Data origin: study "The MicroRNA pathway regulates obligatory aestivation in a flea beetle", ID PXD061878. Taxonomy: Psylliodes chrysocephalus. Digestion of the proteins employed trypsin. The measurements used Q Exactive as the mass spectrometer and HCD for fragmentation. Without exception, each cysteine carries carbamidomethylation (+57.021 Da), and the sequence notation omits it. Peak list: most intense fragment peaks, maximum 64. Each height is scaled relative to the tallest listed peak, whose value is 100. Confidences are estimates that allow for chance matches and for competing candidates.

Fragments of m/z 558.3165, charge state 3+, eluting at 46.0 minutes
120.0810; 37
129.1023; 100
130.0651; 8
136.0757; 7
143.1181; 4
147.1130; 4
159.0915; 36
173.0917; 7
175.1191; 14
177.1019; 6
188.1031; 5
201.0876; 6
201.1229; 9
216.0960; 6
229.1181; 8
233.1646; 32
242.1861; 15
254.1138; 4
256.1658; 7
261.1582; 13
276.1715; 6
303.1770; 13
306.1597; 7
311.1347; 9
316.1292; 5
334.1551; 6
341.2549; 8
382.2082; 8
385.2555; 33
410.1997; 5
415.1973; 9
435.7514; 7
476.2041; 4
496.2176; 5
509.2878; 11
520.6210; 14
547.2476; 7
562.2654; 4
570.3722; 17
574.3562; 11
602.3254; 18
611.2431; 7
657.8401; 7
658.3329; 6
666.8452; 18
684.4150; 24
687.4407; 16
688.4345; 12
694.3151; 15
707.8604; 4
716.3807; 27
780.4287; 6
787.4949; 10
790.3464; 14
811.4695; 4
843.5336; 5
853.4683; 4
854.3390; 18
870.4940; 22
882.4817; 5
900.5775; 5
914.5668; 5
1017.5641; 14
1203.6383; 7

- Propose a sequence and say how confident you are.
  * LKVEWFWNGKPLR - near certain, 99%

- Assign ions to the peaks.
  175.1191: y1, 385.2555: y3, 570.3722: y5, 684.4150: y6, 870.4940: y7, 435.7514: y7 2+, 1017.5641: y8, 509.2878: y8 2+, 1203.6383: y9, 602.3254: y9 2+, 666.8452: y10 2+, 716.3807: y11 2+, 780.4287: y12 2+, 520.6210: y12 3+, 242.1861: b2, 341.2549: b3, 853.4683: y7-NH3, 657.8401: y10-H2O 2+, 658.3329: y10-NH3 2+, 707.8604: y11-NH3 2+, 201.1229: int. VE-CO, 229.1181: int. VE, 306.1597: int. WF-CO, 316.1292: int. EW, 334.1551: int. WF, 415.1973: int. VEW, 562.2654: int. VEWF, 120.0810: immonium F, 159.0915: immonium W